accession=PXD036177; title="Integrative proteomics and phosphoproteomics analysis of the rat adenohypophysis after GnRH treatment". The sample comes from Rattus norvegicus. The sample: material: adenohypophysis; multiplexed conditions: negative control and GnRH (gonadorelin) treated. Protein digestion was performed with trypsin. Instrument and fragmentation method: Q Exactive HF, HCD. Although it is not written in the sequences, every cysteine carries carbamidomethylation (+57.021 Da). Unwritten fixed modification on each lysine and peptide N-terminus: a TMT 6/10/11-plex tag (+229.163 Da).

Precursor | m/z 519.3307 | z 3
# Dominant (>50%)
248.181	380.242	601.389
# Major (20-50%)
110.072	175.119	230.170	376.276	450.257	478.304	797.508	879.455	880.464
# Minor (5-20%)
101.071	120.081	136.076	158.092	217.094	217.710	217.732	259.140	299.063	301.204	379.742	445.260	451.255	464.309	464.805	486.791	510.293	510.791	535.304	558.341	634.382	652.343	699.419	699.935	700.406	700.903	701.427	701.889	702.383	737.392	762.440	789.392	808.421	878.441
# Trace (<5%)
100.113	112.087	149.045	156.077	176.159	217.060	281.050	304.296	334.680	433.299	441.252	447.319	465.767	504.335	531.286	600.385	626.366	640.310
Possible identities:
  GKDPVPGAK 0.98
Chemical formula: C62[13C]12H125N14[15N]3O18
Precursor mass error: +0.0 ppm
Bonds covered: 5 of 8
Precursor neutral mass: 1554.970 Da
Fragment matches: [(376.276, "y1"), (447.319, "y2"), (504.335, "y3"), (601.389, "y4"), (797.508, "y6"), (380.242, "b3²⁺"), (478.304, "b5²⁺"), (230.170, "cleaved tag")]